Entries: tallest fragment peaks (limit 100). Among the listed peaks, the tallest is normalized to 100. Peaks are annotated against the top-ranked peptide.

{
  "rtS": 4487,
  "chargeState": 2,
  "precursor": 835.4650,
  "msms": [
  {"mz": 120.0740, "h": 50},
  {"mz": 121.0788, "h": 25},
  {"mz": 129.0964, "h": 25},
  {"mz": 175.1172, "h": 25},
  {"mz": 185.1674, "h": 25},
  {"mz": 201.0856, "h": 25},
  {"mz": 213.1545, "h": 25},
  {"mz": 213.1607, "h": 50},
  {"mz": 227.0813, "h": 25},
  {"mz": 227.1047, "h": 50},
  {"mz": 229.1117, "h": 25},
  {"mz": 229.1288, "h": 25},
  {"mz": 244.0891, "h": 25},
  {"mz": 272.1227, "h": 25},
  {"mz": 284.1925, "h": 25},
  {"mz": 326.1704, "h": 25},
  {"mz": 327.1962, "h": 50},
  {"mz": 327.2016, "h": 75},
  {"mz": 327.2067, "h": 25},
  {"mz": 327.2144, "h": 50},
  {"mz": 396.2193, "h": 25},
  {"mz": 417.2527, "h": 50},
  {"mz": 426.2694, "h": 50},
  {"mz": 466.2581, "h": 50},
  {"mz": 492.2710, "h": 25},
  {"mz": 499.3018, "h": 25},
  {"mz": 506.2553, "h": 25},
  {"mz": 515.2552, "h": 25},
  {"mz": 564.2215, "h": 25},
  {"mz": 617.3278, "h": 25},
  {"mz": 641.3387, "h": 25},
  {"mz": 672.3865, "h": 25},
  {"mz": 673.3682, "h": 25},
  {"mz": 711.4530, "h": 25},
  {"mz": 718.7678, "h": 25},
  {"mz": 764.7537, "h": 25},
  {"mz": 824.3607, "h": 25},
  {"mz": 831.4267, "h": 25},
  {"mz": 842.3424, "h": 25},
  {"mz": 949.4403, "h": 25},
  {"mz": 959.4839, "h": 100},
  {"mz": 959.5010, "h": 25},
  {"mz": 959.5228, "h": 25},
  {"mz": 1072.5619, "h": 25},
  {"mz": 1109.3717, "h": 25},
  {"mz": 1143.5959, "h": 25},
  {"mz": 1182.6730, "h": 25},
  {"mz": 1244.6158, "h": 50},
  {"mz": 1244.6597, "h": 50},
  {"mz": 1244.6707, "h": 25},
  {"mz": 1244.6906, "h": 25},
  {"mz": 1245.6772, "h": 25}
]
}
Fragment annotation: 417.2527 y4, 617.3278 y6 +AE, 831.4267 y8 +DV, 959.4839 y10 +GA, 1072.5619 y11 +L, 1143.5959 y12 +A, 1244.6597 y13 +T, 213.1607 b2 +VL, 327.2016 b3 +N, 426.2694 b4 +V, 711.4530 b7 +TAL, 185.1674 a2, 272.1227 int. AEA
Putative peptide: VLNVTALGADVAEAQAK
How sure: 99%
Chemical formula: C72H124N20O25 | Calculated mass: 1668.9046 Da | Mass error: +6.5 ppm | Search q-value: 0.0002 | Order taken from the database: V1-L2, G8-A9, D10-V11, A12-E13, A14-K17

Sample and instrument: Organism of origin: Chlamydomonas reinhardtii. Proteins were digested with trypsin. These spectra were measured on TripleTOF 5600.